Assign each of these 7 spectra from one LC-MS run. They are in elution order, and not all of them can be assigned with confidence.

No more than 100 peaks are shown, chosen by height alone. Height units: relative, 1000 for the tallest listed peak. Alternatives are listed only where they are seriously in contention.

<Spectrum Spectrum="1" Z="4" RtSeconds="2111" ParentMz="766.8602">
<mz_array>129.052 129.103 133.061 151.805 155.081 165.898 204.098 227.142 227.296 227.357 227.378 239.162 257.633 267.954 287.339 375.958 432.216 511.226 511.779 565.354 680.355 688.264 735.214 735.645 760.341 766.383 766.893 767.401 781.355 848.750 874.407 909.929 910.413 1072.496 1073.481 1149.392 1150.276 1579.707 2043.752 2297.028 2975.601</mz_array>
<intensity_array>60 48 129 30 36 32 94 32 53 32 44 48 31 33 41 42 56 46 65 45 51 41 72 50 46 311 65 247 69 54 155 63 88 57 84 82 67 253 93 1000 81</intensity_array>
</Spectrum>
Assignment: not identified

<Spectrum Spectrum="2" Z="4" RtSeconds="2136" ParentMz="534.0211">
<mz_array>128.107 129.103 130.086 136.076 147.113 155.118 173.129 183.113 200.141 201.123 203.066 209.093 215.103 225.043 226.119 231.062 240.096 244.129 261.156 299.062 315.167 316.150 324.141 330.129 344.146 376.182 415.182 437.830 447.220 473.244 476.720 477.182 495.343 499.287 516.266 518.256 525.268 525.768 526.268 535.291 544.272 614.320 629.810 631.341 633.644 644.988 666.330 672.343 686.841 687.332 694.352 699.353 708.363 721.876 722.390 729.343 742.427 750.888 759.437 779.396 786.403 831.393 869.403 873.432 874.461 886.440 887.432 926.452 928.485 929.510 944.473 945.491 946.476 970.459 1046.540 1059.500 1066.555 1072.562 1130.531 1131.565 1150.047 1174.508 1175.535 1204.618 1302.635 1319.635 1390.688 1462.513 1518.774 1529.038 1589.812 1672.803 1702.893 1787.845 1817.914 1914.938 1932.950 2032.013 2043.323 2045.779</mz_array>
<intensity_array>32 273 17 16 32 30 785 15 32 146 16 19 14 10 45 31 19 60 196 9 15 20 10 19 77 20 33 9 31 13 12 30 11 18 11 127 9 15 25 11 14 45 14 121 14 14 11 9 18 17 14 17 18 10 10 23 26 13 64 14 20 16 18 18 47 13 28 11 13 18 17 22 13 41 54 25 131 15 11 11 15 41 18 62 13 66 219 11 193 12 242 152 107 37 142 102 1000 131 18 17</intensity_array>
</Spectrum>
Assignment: no confident match

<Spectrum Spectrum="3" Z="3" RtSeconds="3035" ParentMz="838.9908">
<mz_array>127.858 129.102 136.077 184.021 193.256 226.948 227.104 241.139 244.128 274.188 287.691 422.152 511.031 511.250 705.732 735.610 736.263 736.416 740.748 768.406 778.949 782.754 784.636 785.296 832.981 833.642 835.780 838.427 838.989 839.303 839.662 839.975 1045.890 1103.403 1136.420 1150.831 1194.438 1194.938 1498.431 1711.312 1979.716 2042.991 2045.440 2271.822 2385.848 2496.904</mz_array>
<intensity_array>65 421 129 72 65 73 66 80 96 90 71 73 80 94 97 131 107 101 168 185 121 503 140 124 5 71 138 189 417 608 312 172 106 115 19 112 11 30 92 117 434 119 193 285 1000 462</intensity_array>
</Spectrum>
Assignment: no confident match

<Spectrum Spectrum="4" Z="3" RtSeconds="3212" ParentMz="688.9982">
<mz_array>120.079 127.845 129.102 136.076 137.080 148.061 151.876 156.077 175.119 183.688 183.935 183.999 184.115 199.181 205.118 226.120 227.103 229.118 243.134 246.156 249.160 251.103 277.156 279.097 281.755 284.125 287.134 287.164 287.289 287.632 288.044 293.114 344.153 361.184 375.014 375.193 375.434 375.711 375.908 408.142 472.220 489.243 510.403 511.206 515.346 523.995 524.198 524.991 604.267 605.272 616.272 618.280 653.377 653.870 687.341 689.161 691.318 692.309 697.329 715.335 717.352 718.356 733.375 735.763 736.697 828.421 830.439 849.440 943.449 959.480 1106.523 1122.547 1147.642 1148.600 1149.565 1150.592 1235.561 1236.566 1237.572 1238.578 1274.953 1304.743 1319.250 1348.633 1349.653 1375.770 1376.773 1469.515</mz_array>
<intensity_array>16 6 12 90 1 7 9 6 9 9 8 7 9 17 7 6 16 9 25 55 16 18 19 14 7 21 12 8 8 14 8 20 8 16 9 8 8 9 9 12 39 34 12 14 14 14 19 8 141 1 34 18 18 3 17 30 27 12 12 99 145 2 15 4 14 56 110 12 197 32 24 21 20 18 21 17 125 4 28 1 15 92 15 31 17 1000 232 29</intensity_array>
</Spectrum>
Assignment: not identified

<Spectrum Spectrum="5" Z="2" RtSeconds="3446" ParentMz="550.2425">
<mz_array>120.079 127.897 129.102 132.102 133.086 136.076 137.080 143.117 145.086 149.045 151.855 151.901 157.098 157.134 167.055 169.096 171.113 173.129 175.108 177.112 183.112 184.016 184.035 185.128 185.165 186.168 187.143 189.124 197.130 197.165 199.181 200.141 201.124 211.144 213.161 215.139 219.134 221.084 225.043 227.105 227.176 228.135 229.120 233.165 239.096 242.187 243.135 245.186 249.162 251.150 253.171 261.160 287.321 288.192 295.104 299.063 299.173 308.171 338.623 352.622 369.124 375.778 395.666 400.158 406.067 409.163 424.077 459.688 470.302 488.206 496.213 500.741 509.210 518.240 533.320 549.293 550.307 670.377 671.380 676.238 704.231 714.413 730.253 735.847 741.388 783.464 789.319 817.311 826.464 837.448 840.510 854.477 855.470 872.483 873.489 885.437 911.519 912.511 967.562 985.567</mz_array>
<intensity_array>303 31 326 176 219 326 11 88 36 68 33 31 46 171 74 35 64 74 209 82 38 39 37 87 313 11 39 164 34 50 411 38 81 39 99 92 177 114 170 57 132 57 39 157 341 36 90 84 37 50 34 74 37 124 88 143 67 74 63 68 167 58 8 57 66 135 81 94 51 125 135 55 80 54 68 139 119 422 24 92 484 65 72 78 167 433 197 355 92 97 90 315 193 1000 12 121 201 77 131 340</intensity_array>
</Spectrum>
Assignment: none found

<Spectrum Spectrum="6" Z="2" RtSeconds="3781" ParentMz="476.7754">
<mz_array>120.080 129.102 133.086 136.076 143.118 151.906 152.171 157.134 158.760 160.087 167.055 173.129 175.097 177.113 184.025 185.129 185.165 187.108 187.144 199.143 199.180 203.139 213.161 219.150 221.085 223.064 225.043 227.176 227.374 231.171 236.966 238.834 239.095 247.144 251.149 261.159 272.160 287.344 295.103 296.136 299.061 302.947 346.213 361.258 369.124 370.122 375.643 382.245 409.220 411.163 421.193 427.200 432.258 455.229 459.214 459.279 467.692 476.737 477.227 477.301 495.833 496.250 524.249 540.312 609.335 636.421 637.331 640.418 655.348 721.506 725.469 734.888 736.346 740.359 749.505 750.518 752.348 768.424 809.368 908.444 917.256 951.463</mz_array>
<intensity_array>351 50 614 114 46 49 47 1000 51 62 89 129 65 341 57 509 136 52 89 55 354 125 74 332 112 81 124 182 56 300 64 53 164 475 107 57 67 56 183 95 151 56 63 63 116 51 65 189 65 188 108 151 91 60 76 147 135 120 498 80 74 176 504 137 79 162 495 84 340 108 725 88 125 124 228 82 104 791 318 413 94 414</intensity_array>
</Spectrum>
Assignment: not identified

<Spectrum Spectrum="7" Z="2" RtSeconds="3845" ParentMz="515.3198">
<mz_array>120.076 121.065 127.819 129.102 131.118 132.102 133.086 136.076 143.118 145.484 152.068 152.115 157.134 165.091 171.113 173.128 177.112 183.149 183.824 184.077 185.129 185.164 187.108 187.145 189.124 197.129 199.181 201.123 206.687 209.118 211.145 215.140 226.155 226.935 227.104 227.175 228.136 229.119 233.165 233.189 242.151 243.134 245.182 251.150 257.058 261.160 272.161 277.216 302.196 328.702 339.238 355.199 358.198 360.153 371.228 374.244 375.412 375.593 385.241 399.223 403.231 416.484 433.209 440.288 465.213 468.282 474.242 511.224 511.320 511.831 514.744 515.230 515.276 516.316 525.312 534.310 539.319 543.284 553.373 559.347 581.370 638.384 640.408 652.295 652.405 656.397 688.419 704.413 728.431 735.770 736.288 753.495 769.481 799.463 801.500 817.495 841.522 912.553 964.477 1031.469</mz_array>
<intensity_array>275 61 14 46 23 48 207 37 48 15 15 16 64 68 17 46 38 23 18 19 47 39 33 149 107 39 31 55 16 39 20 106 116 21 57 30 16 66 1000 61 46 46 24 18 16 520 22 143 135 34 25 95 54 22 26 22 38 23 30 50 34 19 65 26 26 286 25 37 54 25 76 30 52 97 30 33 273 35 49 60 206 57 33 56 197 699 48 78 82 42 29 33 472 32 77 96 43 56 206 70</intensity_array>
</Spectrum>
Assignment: FILPKEIAV
P(correct): 90%
Mods: none; Chemical formula: C51H84N10O12; Matched intensity: 52%; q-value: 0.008; Protein: Anaphase-promoting complex subunit 1 (ANAPC1, Q9H1A4)
Peak assignments: 189.124 y2, 559.347 y5, 656.397 y6, 328.702 y6^2, 769.481 y7, 385.241 y7^2, 261.160 b2, 374.244 b3, 728.431 b6, 841.522 b7, 912.553 b8, 171.113 y2-H2O, 638.384 y6-H2O, 233.165 a2, 157.134 internal IA-CO, 183.149 internal LP-CO, 185.129 internal IA, 199.181 internal IL-CO, 211.145 internal LP, 215.140 internal EI-CO, 226.155 internal PK, 227.175 internal IL, 243.134 internal EI, 339.238 internal LPK, 355.199 internal PKE, 371.228 internal KEI, 468.282 internal LPKE, 539.319 internal PKEIA

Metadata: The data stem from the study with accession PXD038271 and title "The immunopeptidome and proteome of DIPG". The biological source of the sample is Homo sapiens. Conditions of this sample: strain: SU-DIPG35; material: cultured cells; health: diffuse intrinsic pontine glioma; medium: tumor stem medium; extract: HLA-A2 peptide pull-down (BB7.2); method: Q Exactive Plus, nanoLC-MS/MS DDA. The peptides were measured without protease digestion.